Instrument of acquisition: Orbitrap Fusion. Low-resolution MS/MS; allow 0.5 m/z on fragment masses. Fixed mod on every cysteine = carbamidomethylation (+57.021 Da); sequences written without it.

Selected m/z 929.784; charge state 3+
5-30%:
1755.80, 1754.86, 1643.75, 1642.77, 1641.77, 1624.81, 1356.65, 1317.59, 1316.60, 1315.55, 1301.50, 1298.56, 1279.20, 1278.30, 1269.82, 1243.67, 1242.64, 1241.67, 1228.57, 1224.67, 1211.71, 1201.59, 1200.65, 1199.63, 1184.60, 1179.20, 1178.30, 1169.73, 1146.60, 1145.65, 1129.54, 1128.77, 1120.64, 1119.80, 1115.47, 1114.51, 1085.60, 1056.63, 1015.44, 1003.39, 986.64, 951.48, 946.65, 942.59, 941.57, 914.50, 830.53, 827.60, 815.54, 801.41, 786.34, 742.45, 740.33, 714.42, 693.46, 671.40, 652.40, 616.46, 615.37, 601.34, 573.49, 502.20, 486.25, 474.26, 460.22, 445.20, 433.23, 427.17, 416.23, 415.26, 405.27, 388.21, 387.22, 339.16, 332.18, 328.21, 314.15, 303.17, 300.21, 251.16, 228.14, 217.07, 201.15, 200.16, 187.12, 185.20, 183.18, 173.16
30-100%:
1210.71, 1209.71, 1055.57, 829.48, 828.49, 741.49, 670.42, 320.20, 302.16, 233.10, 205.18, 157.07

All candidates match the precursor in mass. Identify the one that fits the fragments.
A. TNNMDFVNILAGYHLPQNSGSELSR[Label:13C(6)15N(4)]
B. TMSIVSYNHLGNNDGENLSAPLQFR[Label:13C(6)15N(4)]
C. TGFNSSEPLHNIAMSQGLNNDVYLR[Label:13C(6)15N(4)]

Choice B, TMSIVSYNHLGNNDGENLSAPLQFR[Label:13C(6)15N(4)]. b and y ion matches: 3 for A, 25 for B and 9 for C.

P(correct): 99%
Peak labels:
ion	m/z
y7	828.49
y5	670.42
b3-H2O	302.16
a2	205.18
b2	233.10
y6	741.49
y7 M+1	829.48
y9	1055.57
b3	320.20
y5 M+1	671.40
y15	1641.77
y20^2	1128.77
b4-H2O	415.26
y8	941.57
y1	185.20
y11	1241.67
y9 M+1	1056.63
y21^2	1178.30
y8 M+1	942.59
y15 M+1	1642.77
y17^2	946.65
y23^2	1278.30
y6 M+1	742.45
y4	573.49
y11 M+1	1242.64
y5-H2O	652.40
y2	332.18
y2-H2O	314.15
b6-H2O	601.34
y3	460.22
b4	433.23
y10	1184.60
y11-NH3	1224.67
a4	405.27
b23^2	1228.57
y16	1754.86
y15-NH3	1624.81
y12	1356.65
y16 M+1	1755.80
y18^2	1003.39